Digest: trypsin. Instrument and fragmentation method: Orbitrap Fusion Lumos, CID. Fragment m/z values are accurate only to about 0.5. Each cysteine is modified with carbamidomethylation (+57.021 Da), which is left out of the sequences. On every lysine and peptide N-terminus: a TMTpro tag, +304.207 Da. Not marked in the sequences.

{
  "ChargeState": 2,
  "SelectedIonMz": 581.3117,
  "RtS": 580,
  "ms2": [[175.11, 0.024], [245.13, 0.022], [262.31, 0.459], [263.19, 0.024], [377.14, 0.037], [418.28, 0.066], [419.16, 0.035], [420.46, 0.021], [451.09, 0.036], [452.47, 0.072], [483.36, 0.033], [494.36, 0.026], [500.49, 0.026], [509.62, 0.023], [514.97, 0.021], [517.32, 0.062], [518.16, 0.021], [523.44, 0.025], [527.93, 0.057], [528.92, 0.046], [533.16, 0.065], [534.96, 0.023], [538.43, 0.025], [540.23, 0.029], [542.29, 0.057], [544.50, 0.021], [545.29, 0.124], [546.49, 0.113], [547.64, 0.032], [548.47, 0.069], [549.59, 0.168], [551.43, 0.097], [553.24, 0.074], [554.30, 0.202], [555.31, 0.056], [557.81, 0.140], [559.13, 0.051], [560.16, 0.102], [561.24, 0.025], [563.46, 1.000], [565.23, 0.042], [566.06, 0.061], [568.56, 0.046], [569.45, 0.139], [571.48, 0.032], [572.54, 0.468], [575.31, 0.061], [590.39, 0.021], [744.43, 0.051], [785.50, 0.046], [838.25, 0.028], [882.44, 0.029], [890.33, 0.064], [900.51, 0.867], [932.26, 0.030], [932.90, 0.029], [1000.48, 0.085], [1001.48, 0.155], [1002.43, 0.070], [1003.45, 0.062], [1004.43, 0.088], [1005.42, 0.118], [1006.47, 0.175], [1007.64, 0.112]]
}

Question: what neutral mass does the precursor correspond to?
The value is 1160.609 Da, the product of (m/z − 1.00728) and 2.

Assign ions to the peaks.
ion	m/z
y1	175.11
y2	262.31
y3	377.14
b1	418.28
precursor-H2O^2+	572.54
y6	744.43
b4	785.50
b5-H2O	882.44
b5	900.51

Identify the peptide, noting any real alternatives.
LHTEDSR
Confidence in the match: very likely, 90%

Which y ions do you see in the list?
y1, y2, y3 and y6.

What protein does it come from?
Outer kinetochore KNL1 complex subunit KNL1 (KNL1, Q8NG31), residues 214 to 220.

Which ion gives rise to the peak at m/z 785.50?
Ion: b4. m/z: 785.50. Corresponds to the first 4 residues (LHTE), charge 1+.

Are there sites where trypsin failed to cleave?
None present.